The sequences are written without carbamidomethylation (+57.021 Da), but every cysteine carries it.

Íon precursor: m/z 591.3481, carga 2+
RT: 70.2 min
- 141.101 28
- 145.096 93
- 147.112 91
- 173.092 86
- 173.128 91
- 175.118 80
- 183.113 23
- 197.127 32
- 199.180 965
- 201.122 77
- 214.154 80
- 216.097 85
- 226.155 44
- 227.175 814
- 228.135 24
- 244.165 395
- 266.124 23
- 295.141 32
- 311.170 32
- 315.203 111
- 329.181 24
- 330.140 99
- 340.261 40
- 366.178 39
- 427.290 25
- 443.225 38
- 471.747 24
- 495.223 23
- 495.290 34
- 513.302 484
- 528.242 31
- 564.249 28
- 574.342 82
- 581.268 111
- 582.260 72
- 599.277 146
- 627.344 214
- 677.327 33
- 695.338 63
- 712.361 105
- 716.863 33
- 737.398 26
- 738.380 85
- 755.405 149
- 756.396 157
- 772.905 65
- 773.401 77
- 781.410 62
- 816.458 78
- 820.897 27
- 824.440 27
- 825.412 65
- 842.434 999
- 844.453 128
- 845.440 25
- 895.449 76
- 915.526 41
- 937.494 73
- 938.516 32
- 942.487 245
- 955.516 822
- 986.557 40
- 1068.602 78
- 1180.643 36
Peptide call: LLISQNPTAPK, very strong
Molecular formula: C53H92N14O16
Calculated monoisotopic mass: 1180.6816 Da
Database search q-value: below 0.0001
Measured neutral mass: 1180.682 Da
Order taken from the database: P7-T8
Marked peaks: 145.096 int(TA-CO) | 147.112 y1 | 173.092 int(TA) | 173.128 int(IS-CO) | 183.113 int(IS-H2O) | 199.180 a2 | 201.122 int(IS) | 216.097 int(SQ) | 226.155 y2-H2O | 227.175 b2 | 244.165 y2 | 311.170 int(ISQ-H2O) | 315.203 y3 | 329.181 int(ISQ) | 330.140 int(SQN) | 340.261 b3 | 427.290 b4 | 443.225 int(ISQN) | 495.290 y5-H2O | 513.302 y5 | 627.344 y6 | 737.398 y7-H2O | 738.380 y7-NH3 | 755.405 y7 | 825.412 y8-NH3 | 842.434 y8 | 955.516 y9 | 1068.602 y10

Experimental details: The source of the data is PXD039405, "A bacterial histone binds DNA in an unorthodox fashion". Conditions of this sample: organism: Bdellovibrio bacteriovorus; material: cells; extract: whole cell extract; method: Q Exactive, HCD, 120 min gradient. Protease used: trypsin. Ion dissociation was performed by HCD.